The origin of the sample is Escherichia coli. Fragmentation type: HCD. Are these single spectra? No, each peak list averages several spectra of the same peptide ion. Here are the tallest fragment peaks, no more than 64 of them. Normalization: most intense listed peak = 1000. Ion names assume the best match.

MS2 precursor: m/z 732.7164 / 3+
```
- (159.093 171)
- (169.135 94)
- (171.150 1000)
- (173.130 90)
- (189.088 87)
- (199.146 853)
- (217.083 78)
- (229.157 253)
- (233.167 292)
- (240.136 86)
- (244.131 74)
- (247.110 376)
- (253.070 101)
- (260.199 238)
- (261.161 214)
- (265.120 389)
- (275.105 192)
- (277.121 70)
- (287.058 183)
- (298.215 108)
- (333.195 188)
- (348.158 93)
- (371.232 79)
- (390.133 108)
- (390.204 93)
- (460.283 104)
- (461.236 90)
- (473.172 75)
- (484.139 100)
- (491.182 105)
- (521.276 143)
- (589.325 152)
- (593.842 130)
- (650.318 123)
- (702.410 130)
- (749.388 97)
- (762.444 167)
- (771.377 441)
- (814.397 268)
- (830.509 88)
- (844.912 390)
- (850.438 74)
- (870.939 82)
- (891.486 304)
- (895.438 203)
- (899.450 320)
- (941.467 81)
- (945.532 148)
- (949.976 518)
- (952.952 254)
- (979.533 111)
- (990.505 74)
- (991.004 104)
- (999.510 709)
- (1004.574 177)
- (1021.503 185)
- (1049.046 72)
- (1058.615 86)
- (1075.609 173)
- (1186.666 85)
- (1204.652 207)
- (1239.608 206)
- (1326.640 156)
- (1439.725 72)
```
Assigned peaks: 333.195 y2 +WK, 521.276 y4 +ST, 771.377 y6 +VE(na), 1239.608 y11, 1326.640 y12 +S, 1439.725 y13 +L, 814.397 y15^2 +GM, 870.939 y16^2 +L, 899.450 y17^2 +G, 949.976 y18^2 +T, 999.510 y19^2 +V, 1049.046 y20^2 +V, 199.146 b2 +VV, 298.215 b3 +V, 941.467 y18-NH3^2, 990.505 y19-H2O^2, 991.004 y19-NH3^2, 171.150 a2, 189.088 internal ST, 371.232 internal VTGL, 159.093 immonium W
Candidates:
1) VVVTGLGMLSPVGNTVESTWK, carrying a sodium ion in place of a proton (+21.982 Da) at an undetermined site - secure
Taxon: Escherichia coli